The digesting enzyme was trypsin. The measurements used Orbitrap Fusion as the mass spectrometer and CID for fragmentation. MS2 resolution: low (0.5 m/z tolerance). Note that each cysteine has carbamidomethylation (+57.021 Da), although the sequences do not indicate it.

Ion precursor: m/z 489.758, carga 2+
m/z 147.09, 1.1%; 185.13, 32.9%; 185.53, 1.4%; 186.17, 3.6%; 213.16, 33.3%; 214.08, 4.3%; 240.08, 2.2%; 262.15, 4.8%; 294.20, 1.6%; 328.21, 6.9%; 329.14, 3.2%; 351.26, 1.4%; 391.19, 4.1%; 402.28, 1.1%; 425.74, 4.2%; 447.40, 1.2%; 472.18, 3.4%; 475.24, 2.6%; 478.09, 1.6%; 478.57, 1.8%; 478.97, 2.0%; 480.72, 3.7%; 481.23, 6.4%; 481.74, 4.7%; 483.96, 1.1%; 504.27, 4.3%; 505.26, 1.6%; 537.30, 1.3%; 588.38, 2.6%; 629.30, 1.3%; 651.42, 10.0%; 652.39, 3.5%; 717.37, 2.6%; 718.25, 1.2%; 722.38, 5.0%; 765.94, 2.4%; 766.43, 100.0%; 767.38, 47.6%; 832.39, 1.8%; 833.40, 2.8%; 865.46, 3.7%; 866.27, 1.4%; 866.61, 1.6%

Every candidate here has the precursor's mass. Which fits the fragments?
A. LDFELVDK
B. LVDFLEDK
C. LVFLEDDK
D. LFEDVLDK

Answer: B

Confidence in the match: 99%
Peak assignments:
- 147.09: y1
- 262.15: y2
- 391.19: y3
- 504.27: y4
- 651.42: y5
- 766.43: y6
- 865.46: y7
- 213.16: b2
- 328.21: b3
- 475.24: b4
- 588.38: b5
- 717.37: b6
- 832.39: b7
- 185.13: a2
- 480.72: prec-H2O++
- 505.26: y4 13C
- 652.39: y5 13C
- 718.25: b6 13C
- 767.38: y6 13C
- 866.27: y7 13C